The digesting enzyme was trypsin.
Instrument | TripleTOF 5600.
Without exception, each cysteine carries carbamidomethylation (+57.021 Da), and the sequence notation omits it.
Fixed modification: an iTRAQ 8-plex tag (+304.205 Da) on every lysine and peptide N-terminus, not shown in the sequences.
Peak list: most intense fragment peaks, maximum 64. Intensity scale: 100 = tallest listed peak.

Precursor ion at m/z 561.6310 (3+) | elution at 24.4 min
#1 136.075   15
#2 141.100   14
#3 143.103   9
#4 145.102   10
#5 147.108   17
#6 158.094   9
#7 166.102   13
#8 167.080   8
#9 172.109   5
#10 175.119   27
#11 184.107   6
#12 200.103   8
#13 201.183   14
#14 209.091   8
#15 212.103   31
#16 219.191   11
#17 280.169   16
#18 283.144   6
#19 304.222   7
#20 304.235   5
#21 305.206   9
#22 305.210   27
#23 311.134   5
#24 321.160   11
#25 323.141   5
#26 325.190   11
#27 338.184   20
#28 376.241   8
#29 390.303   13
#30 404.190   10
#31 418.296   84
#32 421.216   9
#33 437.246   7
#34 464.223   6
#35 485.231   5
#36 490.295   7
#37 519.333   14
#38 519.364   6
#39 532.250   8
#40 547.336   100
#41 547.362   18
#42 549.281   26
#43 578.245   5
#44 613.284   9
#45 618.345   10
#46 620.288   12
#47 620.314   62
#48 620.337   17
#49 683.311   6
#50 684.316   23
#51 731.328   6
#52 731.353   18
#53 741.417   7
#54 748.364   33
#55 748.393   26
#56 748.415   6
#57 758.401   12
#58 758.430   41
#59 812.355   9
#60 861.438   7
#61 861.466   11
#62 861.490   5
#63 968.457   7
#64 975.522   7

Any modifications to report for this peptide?
Yes, it has oxidation on M9.

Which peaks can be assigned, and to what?
136.075: Imm-Y, 158.094: y1-NH3, 175.119: y1, 305.210: whole tag, 321.160: y2-NH3, 338.184: y2, 390.303: a1, 418.296: b1, 421.216: y3-CH4SO, 547.336: b2, 549.281: y4-CH4SO, 613.284: y4, 620.314: y5-CH4SO, 684.316: y5, 741.417: b4-NH3, 758.430: b4

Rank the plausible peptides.
LEPNLQAQM[Oxidation]YR
Certainty: 99%